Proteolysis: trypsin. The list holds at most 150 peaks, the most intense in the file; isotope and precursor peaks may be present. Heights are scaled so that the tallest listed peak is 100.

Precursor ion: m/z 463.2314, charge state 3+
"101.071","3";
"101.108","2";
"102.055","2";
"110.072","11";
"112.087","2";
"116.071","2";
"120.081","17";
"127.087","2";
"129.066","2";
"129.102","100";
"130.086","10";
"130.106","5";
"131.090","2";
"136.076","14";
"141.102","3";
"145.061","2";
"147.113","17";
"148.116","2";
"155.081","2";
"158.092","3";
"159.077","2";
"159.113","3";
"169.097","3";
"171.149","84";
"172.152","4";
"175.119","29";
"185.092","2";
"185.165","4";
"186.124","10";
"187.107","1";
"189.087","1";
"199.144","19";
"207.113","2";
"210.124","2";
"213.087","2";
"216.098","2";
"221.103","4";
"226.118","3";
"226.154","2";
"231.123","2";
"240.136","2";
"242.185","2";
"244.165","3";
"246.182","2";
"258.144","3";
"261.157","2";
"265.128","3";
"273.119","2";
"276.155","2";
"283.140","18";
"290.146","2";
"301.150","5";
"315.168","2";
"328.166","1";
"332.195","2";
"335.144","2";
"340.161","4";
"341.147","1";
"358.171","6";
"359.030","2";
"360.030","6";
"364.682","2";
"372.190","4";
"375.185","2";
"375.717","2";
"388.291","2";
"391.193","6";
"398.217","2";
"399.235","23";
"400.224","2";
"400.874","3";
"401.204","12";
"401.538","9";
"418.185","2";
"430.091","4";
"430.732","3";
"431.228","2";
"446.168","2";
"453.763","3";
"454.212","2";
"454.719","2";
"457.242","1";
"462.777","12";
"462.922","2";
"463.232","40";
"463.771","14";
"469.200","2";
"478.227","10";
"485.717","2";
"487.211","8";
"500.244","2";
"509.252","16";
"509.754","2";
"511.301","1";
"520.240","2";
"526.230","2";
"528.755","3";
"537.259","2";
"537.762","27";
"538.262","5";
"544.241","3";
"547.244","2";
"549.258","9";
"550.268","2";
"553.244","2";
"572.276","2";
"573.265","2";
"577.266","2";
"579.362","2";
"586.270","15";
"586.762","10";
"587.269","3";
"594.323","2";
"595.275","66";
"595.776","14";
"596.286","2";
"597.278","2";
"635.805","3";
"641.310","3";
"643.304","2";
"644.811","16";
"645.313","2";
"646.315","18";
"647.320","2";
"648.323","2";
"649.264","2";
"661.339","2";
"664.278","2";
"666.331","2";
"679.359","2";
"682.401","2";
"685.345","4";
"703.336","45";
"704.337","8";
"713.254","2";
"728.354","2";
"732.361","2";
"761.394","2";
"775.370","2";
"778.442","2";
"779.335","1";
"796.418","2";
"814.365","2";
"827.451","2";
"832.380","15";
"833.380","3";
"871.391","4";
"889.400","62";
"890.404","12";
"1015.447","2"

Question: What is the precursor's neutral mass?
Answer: That works out to 1386.672 Da: (m/z − 1.00728) × 3.

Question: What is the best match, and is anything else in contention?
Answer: {"VVN[Deamidated]GKGEGPASTDR": "99%"}

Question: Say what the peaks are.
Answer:
101.108 K immonium
102.055 E immonium
112.087 R-NH3 immonium
127.087 internal GP-CO
141.102 internal PA-CO
155.081 internal GP
158.092 y1-NH3+
159.077 internal AS
169.097 internal PA
171.149 a2+
172.152 a2+ 13C
175.119 y1+
186.124 internal GK
189.087 internal ST
199.144 b2+
226.118 internal GPA
273.119 y2-NH3+
290.146 y2+
301.150 internal N[Deamidated]GK
315.168 internal KGE
341.147 internal GEGP
358.171 internal N[Deamidated]GKG
372.190 internal GKGE
391.193 y3+
463.232 precursor+++
478.227 y4+
500.244 y10-H2O++
509.252 y10++
509.754 y10++ 13C
528.755 y11-H2O++
537.762 y11++
538.262 y11++ 13C
549.258 y5+
586.270 y12-H2O++
586.762 y12-NH3++
587.269 y12-NH3++ 13C
595.275 y12++
595.776 y12++ 13C
635.805 y13-H2O++
644.811 y13++
645.313 y13++ 13C
646.315 y6+
647.320 y6+ 13C
685.345 b7+
703.336 y7+
704.337 y7+ 13C
814.365 y8-H2O+
832.380 y8+
833.380 y8+ 13C
871.391 y9-H2O+
889.400 y9+
890.404 y9+ 13C

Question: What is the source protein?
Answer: Neuronal cell adhesion molecule (Nrcam, Q810U4), residues 924 to 937.

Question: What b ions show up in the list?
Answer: b2 and b7.

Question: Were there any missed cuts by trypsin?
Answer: 1 (after K5).